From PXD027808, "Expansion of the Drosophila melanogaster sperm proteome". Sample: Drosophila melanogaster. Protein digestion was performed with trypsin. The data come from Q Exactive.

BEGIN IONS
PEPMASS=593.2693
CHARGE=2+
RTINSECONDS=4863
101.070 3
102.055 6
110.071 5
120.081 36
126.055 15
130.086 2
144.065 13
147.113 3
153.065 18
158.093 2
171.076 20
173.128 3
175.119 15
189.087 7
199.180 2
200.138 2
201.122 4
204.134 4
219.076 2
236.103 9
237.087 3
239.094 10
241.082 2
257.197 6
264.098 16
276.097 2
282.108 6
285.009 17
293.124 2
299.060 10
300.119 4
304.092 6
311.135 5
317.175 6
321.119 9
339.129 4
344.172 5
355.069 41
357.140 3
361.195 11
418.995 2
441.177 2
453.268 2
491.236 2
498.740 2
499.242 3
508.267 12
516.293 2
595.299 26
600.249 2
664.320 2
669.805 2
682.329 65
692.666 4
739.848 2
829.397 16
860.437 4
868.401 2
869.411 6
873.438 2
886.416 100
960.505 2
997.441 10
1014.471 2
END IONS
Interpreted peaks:
886.416 y7
682.329 y5
120.081 F immonium
595.299 y4
829.397 y6
175.119 y1
144.065 a1
508.267 y3
361.195 y2
997.441 y8-NH3
102.055 E immonium
282.108 b2-H2O
344.172 y2-NH3
300.119 b2
339.129 b3-H2O
357.140 b3
101.070 Q immonium
491.236 y3-NH3
868.401 y7-H2O
1014.471 y8
664.320 y5-H2O
158.093 y1-NH3
498.740 y8-H2O 2+
Proposed sequence: (ac)-EQGFSSFWR, probable, 85%
Modified residues: acetylation on the N-terminus
Molecular formula: C55H72N14O16
Theoretical neutral mass: 1184.5251 Da
Error: -0.9 ppm
Share of listed intensity explained: 57%
Precursor neutral mass: 1184.524 Da